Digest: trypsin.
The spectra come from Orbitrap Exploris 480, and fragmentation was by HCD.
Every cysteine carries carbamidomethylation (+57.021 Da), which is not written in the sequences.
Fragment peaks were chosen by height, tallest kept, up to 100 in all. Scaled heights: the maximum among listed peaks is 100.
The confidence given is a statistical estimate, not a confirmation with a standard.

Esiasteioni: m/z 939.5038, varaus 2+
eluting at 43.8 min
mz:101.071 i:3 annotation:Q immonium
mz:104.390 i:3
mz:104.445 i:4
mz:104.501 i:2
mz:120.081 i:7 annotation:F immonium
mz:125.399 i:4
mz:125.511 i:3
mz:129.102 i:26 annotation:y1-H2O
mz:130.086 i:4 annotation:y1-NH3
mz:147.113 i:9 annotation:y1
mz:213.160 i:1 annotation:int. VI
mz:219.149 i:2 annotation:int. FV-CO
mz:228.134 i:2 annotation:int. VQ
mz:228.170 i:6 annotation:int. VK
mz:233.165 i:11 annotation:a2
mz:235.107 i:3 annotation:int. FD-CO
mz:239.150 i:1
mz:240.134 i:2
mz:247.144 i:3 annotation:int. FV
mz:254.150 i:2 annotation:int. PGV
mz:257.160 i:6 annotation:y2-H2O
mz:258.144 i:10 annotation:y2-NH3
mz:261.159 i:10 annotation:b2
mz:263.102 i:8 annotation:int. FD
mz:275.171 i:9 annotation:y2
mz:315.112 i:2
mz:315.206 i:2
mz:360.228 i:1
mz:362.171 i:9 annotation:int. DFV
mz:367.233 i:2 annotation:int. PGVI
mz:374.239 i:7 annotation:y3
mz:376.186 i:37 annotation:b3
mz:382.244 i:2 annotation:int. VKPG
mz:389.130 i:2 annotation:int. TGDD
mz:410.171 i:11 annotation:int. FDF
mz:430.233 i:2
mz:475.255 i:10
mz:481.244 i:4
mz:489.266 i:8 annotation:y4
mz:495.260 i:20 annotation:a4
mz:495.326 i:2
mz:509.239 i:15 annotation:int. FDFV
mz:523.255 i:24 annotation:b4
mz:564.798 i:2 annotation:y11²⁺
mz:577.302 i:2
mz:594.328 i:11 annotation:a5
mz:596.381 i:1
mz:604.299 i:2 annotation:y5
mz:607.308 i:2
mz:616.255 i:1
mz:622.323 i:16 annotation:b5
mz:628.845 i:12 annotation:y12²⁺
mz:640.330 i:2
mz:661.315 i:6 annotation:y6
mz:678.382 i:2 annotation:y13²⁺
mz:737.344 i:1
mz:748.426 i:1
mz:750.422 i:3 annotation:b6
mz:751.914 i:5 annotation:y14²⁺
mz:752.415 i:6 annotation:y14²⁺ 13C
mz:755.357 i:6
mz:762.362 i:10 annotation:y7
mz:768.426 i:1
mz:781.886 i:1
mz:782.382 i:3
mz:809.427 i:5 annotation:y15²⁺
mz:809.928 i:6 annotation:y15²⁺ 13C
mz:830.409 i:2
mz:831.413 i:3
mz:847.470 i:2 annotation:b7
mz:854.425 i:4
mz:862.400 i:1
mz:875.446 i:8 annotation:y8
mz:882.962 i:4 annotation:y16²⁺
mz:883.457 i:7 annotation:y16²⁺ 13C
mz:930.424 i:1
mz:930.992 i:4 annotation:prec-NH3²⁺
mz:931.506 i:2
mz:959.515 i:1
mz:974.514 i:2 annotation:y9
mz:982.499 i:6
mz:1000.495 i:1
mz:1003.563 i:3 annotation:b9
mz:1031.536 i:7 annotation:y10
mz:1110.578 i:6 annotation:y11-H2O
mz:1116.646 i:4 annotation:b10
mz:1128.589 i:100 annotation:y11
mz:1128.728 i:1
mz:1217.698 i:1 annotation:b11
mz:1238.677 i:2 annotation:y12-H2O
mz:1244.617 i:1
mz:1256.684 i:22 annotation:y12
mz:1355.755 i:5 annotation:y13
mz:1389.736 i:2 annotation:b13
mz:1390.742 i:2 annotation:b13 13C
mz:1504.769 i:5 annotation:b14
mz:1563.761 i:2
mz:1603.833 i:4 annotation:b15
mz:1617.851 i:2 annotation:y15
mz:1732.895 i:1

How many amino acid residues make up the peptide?
The peptide is 17 residues long.

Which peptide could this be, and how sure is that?
#1 IFDFVKPGVITGDDVQK - 0.99

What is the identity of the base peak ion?
You are looking at y11 at m/z 1128.589, which corresponds to the last 11 residues (PGVITGDDVQK), charge 1+.